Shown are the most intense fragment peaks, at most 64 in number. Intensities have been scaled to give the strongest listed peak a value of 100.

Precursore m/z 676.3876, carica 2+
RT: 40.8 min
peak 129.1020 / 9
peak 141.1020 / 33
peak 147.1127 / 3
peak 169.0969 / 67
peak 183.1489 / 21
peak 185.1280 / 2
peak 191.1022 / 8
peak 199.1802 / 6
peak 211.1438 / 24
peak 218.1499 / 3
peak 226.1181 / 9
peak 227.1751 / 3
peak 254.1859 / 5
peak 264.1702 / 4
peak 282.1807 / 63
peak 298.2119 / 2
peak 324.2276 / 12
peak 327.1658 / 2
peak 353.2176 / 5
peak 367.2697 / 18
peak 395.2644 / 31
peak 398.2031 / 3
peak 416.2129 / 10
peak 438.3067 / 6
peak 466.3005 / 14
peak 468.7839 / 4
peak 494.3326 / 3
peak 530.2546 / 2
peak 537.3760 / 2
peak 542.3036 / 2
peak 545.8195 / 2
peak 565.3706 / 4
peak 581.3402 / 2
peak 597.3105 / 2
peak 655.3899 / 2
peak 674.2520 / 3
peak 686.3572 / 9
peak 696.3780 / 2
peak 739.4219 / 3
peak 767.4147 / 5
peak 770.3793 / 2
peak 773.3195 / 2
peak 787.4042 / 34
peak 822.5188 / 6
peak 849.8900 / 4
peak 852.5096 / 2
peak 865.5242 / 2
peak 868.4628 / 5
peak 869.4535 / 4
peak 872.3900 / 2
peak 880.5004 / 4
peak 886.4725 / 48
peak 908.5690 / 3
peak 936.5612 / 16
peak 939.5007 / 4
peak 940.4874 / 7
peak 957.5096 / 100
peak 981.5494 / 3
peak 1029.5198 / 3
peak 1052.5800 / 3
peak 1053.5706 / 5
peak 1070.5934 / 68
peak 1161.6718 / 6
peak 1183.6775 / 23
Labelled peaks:
ion	m/z
y2+ +TA	191.10
y4+ +PQ	416.21
y5+ +N	530.25
y6+ +R	686.36
y7+ +T	787.40
y8+ +V	886.47
y9+ +A	957.51
y10+ +I	1070.59
y11+ +I	1183.68
b2+ +AP	169.10
b3+ +I	282.18
b4+ +I	395.26
b5+ +A	466.30
b6+ +V	565.37
b8+ +TR	822.52
b9+ +N	936.56
b9++	468.78
b11+ +PQ	1161.67
b11++	581.34
y4-H2O+	398.20
y7-NH3+	770.38
y8-H2O+	868.46
y8-NH3+	869.45
y9-H2O+	939.50
y9-NH3+	940.49
y10-H2O+	1052.58
y10-NH3+	1053.57
b3-H2O+	264.17
a2+	141.10
a3+	254.19
a4+	367.27
a5+	438.31
a6+	537.38
a9+	908.57
internal-PI-CO	183.15
internal-IA	185.13
internal-II-CO	199.18
internal-PI	211.14
internal-PQ	226.12
internal-II	227.18
internal-IIA	298.21
internal-PII	324.23
internal-PQT	327.17
internal-PIIAV	494.33
Putative IDs:
  APIIAVTRNPQTA [99%]
Elemental formula: C59H102N18O18 | Theoretical neutral mass: 1350.7619 Da | Precursor error: -1.0 ppm | Cleavages seen: 9 of 12 | Species: Homo sapiens | Peptide ends: one end was not made by the enzyme | Order not shown by the fragments: A1-P2, P10-Q11, T12-A13

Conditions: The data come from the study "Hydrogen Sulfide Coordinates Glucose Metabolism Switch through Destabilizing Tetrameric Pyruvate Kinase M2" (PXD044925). Sample origin: Homo sapiens. Protease for the digest: trypsin. Fragmentation type: HCD.